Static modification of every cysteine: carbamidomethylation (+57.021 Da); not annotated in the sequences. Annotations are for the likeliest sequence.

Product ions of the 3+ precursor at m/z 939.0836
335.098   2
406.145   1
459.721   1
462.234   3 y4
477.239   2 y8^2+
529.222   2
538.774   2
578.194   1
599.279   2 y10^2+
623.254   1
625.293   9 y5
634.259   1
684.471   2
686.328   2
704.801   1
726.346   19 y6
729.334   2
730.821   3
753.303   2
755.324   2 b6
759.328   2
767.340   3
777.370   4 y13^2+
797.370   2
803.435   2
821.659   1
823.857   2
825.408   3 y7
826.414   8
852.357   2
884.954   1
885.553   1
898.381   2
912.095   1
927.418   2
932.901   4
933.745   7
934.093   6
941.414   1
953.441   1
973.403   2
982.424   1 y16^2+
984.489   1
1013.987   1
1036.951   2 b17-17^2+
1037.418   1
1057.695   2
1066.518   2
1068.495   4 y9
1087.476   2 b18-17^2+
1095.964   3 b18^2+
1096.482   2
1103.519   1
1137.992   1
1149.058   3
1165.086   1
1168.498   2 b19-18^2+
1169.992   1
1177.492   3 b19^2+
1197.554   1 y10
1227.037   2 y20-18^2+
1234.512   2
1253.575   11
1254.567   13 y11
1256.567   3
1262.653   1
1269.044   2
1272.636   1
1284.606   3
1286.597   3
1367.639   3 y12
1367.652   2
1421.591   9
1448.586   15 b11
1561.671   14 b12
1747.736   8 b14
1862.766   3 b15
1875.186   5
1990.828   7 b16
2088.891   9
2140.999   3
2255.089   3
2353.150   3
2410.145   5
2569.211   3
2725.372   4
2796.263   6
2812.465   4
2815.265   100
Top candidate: GWTWHSPSCYWLGEDQVTYSEAR
Posterior probability: 99%
Monoisotopic mass: 2814.2133 Da
Precursor mass error: +5.6 ppm
Matched intensity: 31%
Bonds covered: 12 of 22
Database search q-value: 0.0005
Residues whose order the peaks leave open: G1-S6, S8-Y10, S20-R23

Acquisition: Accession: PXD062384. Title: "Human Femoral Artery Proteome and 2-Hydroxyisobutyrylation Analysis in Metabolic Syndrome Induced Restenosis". The biological material was derived from Homo sapiens. The proteins were cleaved with trypsin. Recorded on timsTOF Pro. Peaks come from MaxQuant's processed lists, in which most multiply charged fragments are given as 1+.